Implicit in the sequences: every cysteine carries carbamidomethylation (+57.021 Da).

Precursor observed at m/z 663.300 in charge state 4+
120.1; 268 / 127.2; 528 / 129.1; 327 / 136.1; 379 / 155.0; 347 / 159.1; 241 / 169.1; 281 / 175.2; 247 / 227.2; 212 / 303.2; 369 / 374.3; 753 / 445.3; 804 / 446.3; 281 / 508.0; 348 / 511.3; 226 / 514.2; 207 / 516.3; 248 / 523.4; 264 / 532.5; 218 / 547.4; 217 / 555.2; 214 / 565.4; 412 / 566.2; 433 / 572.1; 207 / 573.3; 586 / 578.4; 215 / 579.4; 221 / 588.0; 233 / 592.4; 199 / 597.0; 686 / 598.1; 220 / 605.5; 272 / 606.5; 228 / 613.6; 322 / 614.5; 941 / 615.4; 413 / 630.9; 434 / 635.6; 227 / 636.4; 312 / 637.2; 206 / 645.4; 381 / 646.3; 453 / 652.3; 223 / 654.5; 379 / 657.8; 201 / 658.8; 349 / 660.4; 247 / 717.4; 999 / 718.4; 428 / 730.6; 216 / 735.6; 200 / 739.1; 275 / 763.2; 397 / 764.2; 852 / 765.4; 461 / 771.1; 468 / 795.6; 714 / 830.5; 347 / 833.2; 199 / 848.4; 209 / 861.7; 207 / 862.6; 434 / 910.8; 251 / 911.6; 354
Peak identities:
imm(F): 120.1
a2: 127.2
b2: 155.0
y1: 175.2
y3: 303.2
y4: 374.3
y5: 445.3
y5 isotope: 446.3
b5: 514.2
y6: 516.3
y7: 573.3
precursor-H2O(4+): 658.8
y8: 660.4
y9: 717.4
y9 isotope: 718.4
y16(2+): 795.6
y10: 830.5
b15(2+) or b16-H3PO4(2+): 861.7
b16(2+): 910.8
Top candidate: GPPDFSSDEEREPT(+79.97)PVLGSGAAAAGR, 55%; else GPPDFS(+79.97)SDEEREPTPVLGSGAAAAGR, 25%; else GPPDFSS(+79.97)DEEREPTPVLGSGAAAAGR, 20%
Organism: Homo sapiens | Neutral mass: 2649.171 Da

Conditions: Taxonomy: Homo sapiens. Sample conditions: material: fresh frozen brain tissue; clinical group: normal brain. Spectrometer: Orbitrap Fusion Lumos. Expect fragment mass errors of up to 0.5 m/z.